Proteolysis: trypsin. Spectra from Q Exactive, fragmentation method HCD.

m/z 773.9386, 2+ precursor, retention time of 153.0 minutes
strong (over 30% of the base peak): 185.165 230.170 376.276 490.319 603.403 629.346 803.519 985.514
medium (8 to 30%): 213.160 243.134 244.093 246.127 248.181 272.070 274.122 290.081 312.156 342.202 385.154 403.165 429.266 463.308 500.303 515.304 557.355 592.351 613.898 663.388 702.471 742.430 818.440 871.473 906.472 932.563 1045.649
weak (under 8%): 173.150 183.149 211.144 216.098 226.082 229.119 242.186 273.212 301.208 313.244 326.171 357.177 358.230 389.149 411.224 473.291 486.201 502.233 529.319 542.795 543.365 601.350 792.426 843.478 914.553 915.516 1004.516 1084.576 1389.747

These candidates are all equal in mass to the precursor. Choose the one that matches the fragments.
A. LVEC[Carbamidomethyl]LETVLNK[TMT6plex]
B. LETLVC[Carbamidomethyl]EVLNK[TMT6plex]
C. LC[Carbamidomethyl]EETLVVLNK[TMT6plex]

Candidate A: LVEC[Carbamidomethyl]LETVLNK[TMT6plex].

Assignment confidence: confident
Labelled peaks: a2 185.165, b2 213.160, cleaved tag 230.170, b3 342.202, y1 376.276, internal EC[Carbamidomethyl]L-H2O 385.154, internal VEC[Carbamidomethyl] 389.149, internal EC[Carbamidomethyl]L 403.165, y2-NH3 473.291, y2 490.319, b4 502.233, y3 603.403, y4 702.471, y5 803.519, y6-H2O 914.553, y6 932.563, y7 1045.649